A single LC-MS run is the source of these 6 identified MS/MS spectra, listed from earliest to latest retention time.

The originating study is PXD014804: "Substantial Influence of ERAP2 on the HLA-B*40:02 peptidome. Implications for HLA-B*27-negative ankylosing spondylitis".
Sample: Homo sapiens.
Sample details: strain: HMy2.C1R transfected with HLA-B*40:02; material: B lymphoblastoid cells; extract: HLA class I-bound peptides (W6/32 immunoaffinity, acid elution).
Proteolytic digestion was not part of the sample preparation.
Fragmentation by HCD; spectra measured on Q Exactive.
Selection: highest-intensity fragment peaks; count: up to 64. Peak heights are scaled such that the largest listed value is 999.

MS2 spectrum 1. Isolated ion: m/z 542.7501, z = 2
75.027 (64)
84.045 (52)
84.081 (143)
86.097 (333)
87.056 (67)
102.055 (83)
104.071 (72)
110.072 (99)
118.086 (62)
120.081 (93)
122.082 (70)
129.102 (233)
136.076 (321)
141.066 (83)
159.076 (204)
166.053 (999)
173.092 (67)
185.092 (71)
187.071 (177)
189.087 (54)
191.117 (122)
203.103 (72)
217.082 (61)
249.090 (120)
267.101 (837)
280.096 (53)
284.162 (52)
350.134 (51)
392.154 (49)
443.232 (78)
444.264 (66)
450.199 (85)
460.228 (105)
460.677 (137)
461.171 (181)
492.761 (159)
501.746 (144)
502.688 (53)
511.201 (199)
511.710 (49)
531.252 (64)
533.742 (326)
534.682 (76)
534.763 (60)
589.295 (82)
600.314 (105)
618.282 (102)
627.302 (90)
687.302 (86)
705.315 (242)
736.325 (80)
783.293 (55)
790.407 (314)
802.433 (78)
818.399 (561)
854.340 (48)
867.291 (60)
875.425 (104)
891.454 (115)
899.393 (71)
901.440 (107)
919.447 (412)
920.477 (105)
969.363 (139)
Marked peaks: y(1) +M(ox) at 166.053, y(2) +T at 267.101, b(5) at 531.252, b(6) +S at 618.282, b(7) +S at 705.315, b(8) +L at 818.399, b(9) +T at 919.447, b(9)²⁺ at 460.228, y(2)-CH4SO at 203.103, y(2)-H2O at 249.090, b(7)-H2O at 687.302, b(9)-H2O at 901.440, a(8) at 790.407, a(9) at 891.454, precursor-H2O²⁺ at 533.742, int(SA-H2O) at 141.066, int(SA) at 159.076, int(ES-CO) at 189.087, int(ES) at 217.082, immonium E-H2O at 84.045, immonium L/I at 86.097, immonium E at 102.055
Best match: RESSASSLTM(ox) (confidence 0.99)
Explained intensity: 56%
Protein's organism: Homo sapiens
Order not fixed by the main ion series: R1-A5
Likely also present: GEYM(ox)DKNNV [z=2] - y(1) at 118.086, b(2) at 187.071, b(3) at 350.134, y(5) at 589.295, y(6) at 736.325, b(7) at 854.340, y(7) at 899.393

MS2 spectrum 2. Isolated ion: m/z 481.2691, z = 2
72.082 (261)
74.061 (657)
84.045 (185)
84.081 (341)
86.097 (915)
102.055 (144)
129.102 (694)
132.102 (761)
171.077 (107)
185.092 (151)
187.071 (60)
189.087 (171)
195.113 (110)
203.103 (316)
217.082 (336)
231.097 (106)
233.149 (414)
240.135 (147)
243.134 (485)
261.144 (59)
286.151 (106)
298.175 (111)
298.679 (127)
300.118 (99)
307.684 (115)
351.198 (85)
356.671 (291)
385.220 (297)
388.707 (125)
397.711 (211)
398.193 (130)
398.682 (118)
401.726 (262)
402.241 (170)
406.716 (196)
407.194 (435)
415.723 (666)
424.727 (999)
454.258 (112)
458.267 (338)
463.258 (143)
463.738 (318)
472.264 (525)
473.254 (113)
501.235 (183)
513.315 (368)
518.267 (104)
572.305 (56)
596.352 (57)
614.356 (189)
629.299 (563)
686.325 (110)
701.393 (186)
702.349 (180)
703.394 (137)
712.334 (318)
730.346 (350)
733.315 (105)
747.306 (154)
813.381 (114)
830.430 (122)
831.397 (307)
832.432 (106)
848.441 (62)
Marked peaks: y(1) +L at 132.102, y(2) +E at 261.144, b(2) +RE at 286.151, b(3) +V at 385.220, b(4) +K at 513.315, b(5) +T at 614.356, b(5)²⁺ at 307.684, b(6) +S at 701.393, b(6)²⁺ at 351.198, b(7) +E at 830.430, b(7)²⁺ at 415.723, y(2)-H2O at 243.134, b(5)-H2O at 596.352, b(5)-H2O²⁺ at 298.679, b(7)-H2O²⁺ at 406.716, precursor-H2O²⁺ at 472.264, immonium V at 72.082, immonium T at 74.061, immonium E-H2O at 84.045, immonium K-NH3 at 84.081, immonium L/I at 86.097, immonium E at 102.055
Best match: REVKTSEL (confidence 0.99)
Explained intensity: 42%
Protein's organism: Homo sapiens
Order not fixed by the main ion series: R1-E2

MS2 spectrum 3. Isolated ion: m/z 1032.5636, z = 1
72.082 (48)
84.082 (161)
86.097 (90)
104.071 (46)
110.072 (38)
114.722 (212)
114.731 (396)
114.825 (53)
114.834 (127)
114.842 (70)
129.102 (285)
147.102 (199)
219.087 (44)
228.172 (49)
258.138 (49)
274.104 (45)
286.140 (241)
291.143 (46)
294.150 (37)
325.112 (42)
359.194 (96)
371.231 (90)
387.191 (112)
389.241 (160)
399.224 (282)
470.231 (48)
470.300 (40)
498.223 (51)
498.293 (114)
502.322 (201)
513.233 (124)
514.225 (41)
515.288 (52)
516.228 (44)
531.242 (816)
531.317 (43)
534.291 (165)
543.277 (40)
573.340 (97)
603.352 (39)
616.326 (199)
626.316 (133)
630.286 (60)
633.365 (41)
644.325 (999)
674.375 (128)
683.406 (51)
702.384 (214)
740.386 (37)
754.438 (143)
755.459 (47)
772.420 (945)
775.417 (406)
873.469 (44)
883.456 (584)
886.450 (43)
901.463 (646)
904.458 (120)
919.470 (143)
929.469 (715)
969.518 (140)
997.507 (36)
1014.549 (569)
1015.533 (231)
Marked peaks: y(3) +KEL at 389.241, y(4) +I at 502.322, y(6) +GD at 674.375, y(7) +T at 775.417, y(8) +E at 904.458, b(3) +KET at 359.194, b(5) +GD at 531.242, b(6) +I at 644.325, b(7) +K at 772.420, b(8) +E at 901.463, y(3)-H2O at 371.231, y(8)-H2O at 886.450, b(5)-H2O at 513.233, b(6)-H2O at 626.316, b(8)-H2O at 883.456, a(6) at 616.326, a(8) at 873.469, precursor-H2O at 1014.549, precursor-NH3 at 1015.533, int(TGD) at 274.104, int(GDI) at 286.140, immonium K-NH3 at 84.082, immonium L/I at 86.097
Best match: KETGDIKEL (confidence 0.90)
Explained intensity: 61%
Protein's organism: Homo sapiens
Order not fixed by the main ion series: G4-D5

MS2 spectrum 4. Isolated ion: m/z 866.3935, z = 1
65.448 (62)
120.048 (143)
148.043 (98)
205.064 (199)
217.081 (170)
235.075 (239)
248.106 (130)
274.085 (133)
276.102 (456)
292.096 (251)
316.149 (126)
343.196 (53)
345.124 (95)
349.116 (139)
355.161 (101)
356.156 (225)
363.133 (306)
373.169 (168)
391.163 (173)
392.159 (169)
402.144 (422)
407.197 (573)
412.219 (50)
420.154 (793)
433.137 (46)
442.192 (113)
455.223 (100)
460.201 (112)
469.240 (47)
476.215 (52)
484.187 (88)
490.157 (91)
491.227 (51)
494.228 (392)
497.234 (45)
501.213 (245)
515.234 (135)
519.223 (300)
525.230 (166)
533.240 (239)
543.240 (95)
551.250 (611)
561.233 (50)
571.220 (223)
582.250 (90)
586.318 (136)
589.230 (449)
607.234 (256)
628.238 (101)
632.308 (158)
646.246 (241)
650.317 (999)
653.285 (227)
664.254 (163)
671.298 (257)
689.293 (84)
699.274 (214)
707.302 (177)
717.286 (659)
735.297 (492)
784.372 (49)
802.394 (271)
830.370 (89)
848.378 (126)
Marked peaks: y(4) at 407.197, y(5) +S at 494.228, y(6) +G at 551.250, y(7) +V at 650.317, b(2) +SE at 217.081, b(3) +V at 316.149, b(4) +G at 373.169, b(5) +S at 460.201, b(6) +M(ox) at 607.234, b(7) +G at 664.254, b(8) +A at 735.297, y(4)-CH4SO at 343.196, y(5)-H2O at 476.215, y(6)-H2O at 533.240, y(7)-CH4SO at 586.318, y(7)-H2O at 632.308, b(4)-H2O at 355.161, b(5)-H2O at 442.192, b(6)-CH4SO at 543.240, b(6)-H2O at 589.230, b(7)-H2O at 646.246, b(8)-CH4SO at 671.298, b(8)-H2O at 717.286, a(8) at 707.302, precursor-CH4SO at 802.394, precursor-H2O at 848.378, int(M(ox)G) at 205.064, int(SM(ox)) at 235.075, int(GSM(ox)-H2O) at 274.085, int(M(ox)GA) at 276.102, int(GSM(ox)) at 292.096, int(GSM(ox)G) at 349.116, int(SM(ox)GA) at 363.133, int(VGSM(ox)) at 391.163
Best match: SEVGSM(ox)GAL (confidence 0.99)
Explained intensity: 66%
Protein's organism: Homo sapiens
Order not fixed by the main ion series: S1-E2

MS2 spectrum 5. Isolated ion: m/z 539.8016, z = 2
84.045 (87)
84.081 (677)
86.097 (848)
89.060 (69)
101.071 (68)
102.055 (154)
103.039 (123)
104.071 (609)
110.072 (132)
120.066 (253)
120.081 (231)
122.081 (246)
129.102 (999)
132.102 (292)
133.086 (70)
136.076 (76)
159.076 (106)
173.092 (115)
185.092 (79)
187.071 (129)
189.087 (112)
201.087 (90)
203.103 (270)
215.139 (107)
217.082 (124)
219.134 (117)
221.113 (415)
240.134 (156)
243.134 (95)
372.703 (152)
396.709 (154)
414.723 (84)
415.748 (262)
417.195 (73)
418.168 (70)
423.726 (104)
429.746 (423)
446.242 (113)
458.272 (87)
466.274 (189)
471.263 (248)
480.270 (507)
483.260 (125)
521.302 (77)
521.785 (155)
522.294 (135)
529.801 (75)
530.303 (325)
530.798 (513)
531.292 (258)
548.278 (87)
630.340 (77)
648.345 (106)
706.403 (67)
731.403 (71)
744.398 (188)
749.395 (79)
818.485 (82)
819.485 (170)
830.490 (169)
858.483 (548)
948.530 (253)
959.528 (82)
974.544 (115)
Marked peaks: y(1) +T at 120.066, y(2) +T at 221.113, b(5) at 648.345, b(7) +PL at 858.483, b(7)²⁺ at 429.746, b(8) +T at 959.528, b(8)²⁺ at 480.270, y(1)-H2O at 102.055, y(2)-H2O at 203.103, b(2)-H2O at 240.134, b(5)-H2O at 630.340, b(8)-H2O²⁺ at 471.263, a(7) at 830.490, precursor-H2O²⁺ at 530.798, immonium E-H2O at 84.045, immonium K-NH3 at 84.081, immonium L/I at 86.097, immonium F at 120.081
Best match: KERFSPLTT (confidence 0.85)
Explained intensity: 44%
Protein's organism: Homo sapiens
Order not fixed by the main ion series: K1-S5, P6-L7

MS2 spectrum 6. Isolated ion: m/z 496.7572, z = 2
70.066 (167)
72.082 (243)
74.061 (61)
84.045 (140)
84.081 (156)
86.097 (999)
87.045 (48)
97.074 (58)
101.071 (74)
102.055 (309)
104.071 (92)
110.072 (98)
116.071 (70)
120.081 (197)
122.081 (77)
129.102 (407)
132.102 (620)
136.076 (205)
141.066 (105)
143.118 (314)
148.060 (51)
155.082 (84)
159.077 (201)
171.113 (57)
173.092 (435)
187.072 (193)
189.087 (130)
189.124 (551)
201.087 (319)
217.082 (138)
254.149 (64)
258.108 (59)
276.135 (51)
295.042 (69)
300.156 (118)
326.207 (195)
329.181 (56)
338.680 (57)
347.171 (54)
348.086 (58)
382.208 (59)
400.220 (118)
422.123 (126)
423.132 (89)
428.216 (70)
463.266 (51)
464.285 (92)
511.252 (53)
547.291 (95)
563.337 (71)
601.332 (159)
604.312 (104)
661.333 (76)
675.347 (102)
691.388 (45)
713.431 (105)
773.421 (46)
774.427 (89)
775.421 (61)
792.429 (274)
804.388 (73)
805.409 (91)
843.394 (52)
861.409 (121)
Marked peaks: y(1) +I at 132.102, y(2) +G at 189.124, y(7) at 792.429, b(2) +AE at 201.087, b(3) +K at 329.181, b(4) +A at 400.220, b(5) +F at 547.291, b(6) +Q at 675.347, b(7) +E at 804.388, b(8) +G at 861.409, y(2)-H2O at 171.113, y(3)-H2O at 300.156, y(4)-H2O at 428.216, b(4)-H2O at 382.208, b(8)-H2O at 843.394, a(2) at 173.092, int(EG-CO) at 159.077, int(EG) at 187.072, int(QE) at 258.108, int(FQ) at 276.135, int(AFQ) at 347.171, immonium E-H2O at 84.045, immonium K-NH3 at 84.081, immonium L/I at 86.097, immonium Q at 101.071, immonium E at 102.055, immonium F at 120.081
Best match: AEKAFQEGI (confidence 0.99)
Explained intensity: 58%
Protein's organism: Homo sapiens
Order not fixed by the main ion series: A1-E2